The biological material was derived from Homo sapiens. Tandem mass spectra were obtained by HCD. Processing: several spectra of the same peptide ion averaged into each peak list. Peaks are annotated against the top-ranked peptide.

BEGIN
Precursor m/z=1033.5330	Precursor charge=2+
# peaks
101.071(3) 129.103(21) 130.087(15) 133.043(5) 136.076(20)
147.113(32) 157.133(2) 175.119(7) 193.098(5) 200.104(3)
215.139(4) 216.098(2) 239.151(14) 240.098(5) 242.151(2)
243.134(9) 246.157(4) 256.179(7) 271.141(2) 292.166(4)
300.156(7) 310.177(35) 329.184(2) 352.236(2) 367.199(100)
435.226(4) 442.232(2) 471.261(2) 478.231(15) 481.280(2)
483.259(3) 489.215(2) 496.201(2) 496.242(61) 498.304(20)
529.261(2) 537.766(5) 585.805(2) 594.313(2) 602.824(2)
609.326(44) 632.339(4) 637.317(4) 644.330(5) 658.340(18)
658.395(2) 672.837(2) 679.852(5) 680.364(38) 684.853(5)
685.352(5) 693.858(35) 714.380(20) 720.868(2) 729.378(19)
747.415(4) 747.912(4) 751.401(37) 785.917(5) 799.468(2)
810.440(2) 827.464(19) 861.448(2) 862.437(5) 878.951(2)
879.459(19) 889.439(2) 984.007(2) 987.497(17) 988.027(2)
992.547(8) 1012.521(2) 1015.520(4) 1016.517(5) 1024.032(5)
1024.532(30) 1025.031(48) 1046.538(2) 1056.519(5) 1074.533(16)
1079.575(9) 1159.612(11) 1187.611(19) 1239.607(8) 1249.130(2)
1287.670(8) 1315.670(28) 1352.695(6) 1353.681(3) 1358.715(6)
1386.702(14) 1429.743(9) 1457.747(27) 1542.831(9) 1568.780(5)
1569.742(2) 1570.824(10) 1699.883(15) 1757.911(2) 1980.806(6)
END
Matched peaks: y1 +K at 147.11, y2 +Y at 310.18, y3 +G at 367.20, y4 +E at 496.24, y5 +L at 609.33, y6 +A at 680.36, y7 +A at 751.40, y8 +Q at 879.46, y9 +L at 992.55, y10 +S at 1079.58, y11 +C(cam) at 1239.61, y12 +L at 1352.70, y14 +SE at 1568.78, y17 2+ +RLE at 984.01, b2 +VR at 256.18, b4 +LE at 498.30, b6 +SE at 714.38, b7 +L at 827.46, b8 +C(cam) at 987.50, b9 +S at 1074.53, b9 2+ at 537.77, b10 +L at 1187.61, b10 2+ at 594.31, b11 +Q at 1315.67, b11 2+ at 658.34, b12 +A at 1386.70, b12 2+ at 693.86, b13 +A at 1457.75, b13 2+ at 729.38, b14 +L at 1570.82, b14 2+ at 785.92, b15 +E at 1699.88, b16 2+ +G at 878.95, y1-H2O at 129.10, y1-NH3 at 130.09, y2-H2O at 292.17, y4-H2O at 478.23, y8-H2O at 861.45, y8-NH3 at 862.44, b2-NH3 at 239.15, b3-NH3 at 352.24, b4-NH3 at 481.28, b7-NH3 at 810.44, b9-H2O at 1056.52, b12-H2O 2+ at 684.85, b12-NH3 2+ at 685.35, b13-NH3 2+ at 720.87, a7 at 799.47, a9 at 1046.54, a10 at 1159.61, a11 at 1287.67, a12 at 1358.72, a13 at 1429.74, a14 at 1542.83, precursor-H2O 2+ at 1024.53, precursor-NH3 2+ at 1025.03, internal-QA at 200.10, internal-LE-CO at 215.14, internal-LQ at 242.15, internal-LE at 243.13, internal-QAA at 271.14, internal-LEG at 300.16, internal-SLQ at 329.18, internal-C(cam)SLQ at 489.22, imm. Q at 101.07, imm. C(cam) at 133.04, imm. Y at 136.08, y12 M+1 at 1353.68
Sequence: VRLESELC(cam)SLQAALEGYK, 0.99
Modified residues: carbamidomethylation on C8
Chemical formula: C89H148N24O30S
Matched intensity: 90%
Cleavages seen: 15 of 17
Protein match: Keratin, type II cuticular Hb2 (KRT82, Q9NSB4)